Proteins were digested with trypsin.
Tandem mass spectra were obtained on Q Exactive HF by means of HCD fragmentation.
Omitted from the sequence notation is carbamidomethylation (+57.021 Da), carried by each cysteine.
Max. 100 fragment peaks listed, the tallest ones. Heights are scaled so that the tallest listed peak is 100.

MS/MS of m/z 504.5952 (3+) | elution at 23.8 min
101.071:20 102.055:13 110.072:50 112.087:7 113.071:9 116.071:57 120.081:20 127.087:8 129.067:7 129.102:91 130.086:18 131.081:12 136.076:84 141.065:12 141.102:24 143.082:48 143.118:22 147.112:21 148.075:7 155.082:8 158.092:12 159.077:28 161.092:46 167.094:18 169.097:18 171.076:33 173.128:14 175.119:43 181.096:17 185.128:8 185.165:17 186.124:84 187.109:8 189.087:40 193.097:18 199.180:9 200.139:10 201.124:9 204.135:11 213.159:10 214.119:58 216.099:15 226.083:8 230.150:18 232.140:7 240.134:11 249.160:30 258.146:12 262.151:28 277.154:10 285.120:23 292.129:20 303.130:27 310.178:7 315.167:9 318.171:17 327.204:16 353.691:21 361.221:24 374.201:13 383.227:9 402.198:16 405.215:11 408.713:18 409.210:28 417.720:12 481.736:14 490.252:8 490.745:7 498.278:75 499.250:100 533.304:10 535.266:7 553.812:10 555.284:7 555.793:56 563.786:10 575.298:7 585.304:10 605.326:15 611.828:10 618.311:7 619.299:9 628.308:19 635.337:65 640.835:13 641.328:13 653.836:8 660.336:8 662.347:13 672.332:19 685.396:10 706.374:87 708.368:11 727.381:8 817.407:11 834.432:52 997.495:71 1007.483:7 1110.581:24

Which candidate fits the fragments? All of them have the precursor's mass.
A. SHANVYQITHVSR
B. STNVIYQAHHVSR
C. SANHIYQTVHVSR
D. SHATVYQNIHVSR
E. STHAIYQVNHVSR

Answer: B, STNVIYQAHHVSR.

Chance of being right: 99%
Explained peaks: 499.250 -> y8++, 706.374 -> y6, 186.124 -> int. NV-CO, 136.076 -> imm Y, 498.278 -> y4, 997.495 -> y8, 635.337 -> y5, 214.119 -> int. NV, 555.793 -> y9++, 834.432 -> y7, 110.072 -> imm H, 161.092 -> a2, 175.119 -> y1, 189.087 -> b2, 171.076 -> b2-H2O, 249.160 -> int. IY-CO, 262.151 -> y2, 409.210 -> y7-NH3++, 303.130 -> b3, 1110.581 -> y9, 361.221 -> y3, 285.120 -> b3-H2O, 353.691 -> y6++, 101.071 -> imm Q, 292.129 -> int. YQ, 169.097 -> int. VS-H2O, 408.713 -> y7-H2O++, 185.165 -> int. VI-CO, 318.171 -> y5++, 327.204 -> int. NVI, 402.198 -> b4, 605.326 -> y10++, 216.099 -> int. TN, 374.201 -> a4, 662.347 -> y11++, 417.720 -> y7++, 158.092 -> y1-NH3, 817.407 -> y7-NH3, 405.215 -> int. IYQ, 213.159 -> int. VI, 277.154 -> int. IY, 315.167 -> int. TNV, 660.336 -> b6-H2O, 187.109 -> int. VS, 653.836 -> y11-NH3++, 112.087 -> imm R-NH3, 618.311 -> y5-NH3